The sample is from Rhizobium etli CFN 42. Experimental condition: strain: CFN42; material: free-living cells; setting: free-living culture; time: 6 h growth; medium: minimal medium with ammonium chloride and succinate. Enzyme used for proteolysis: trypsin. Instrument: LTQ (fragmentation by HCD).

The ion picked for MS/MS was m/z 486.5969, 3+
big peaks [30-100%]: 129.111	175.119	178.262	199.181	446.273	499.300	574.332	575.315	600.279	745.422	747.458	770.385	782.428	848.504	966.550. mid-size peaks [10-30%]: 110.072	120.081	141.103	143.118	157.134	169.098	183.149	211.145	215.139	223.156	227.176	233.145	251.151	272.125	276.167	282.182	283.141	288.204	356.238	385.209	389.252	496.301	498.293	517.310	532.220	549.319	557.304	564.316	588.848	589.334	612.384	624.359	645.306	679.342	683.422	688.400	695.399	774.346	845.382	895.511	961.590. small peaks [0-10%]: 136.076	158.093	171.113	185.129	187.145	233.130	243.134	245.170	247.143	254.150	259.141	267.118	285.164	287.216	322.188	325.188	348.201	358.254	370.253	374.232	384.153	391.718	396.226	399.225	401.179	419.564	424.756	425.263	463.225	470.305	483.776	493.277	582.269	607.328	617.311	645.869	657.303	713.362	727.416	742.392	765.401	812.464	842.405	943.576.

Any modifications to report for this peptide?
Nope.

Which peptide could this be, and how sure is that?
HIAYDIGIEGLTR
How sure: 99%
Other possibilities: -

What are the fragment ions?
175.12 (y1+), 276.17 (y2+), 389.25 (y3+), 446.27 (y4+), 575.32 (y5+), 688.40 (y6+), 745.42 (y7+), 251.15 (b2+), 322.19 (b3+), 600.28 (b5+), 713.36 (b6+), 770.39 (b7+), 158.09 (y1-NH3+), 259.14 (y2-NH3+), 557.30 (y5-H2O+), 727.42 (y7-H2O+), 582.27 (b5-H2O+), 223.16 (a2+), 742.39 (a7+), 399.23 (int. DIGI), 110.07 (immonium H), 136.08 (immonium Y)

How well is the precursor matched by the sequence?
m/z calculated: 486.5964. Resulting error: +1.0 ppm.

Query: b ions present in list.
b2, b3, b5, b6 and b7.